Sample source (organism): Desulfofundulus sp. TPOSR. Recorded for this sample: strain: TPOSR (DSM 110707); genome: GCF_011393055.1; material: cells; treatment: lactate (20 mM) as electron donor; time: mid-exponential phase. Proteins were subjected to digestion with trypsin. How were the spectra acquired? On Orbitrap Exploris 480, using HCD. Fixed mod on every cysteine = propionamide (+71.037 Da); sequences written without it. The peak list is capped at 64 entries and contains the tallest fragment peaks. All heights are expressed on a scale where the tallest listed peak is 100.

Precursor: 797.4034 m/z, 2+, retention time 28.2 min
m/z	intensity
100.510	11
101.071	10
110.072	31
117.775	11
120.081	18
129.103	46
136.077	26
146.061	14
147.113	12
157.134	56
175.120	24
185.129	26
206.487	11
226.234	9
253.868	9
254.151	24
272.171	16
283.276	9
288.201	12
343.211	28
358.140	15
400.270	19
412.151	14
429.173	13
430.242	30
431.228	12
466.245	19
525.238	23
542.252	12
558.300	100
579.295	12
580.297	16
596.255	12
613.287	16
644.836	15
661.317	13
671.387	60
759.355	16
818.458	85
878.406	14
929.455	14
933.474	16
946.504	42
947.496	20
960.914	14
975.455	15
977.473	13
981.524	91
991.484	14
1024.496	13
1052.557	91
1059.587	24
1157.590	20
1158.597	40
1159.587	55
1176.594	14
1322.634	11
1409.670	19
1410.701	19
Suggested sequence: AIDNQAYFIGASPAR [very likely]
Mods: none
Molecular formula: C71H108N20O22
Theoretical neutral mass: 1592.7947 Da
Intensity explained: 51%
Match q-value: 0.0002
Measured neutral mass: 1592.792 Da
Order taken from the database: A1-I2, D3-Q5, G10-A11, P13-A14
Marked peaks: 101.071 -> Q immonium, 120.081 -> F immonium, 136.077 -> Y immonium, 157.134 -> a2, 175.120 -> y1, 185.129 -> b2, 343.211 -> y3, 358.140 -> DNQ internal, 429.173 -> DNQA internal, 430.242 -> y4, 525.238 -> b5-NH3, 542.252 -> b5, 558.300 -> y6, 613.287 -> b6, 671.387 -> y7, 818.458 -> y8, 981.524 -> y9, 1052.557 -> y10, 1409.670 -> y13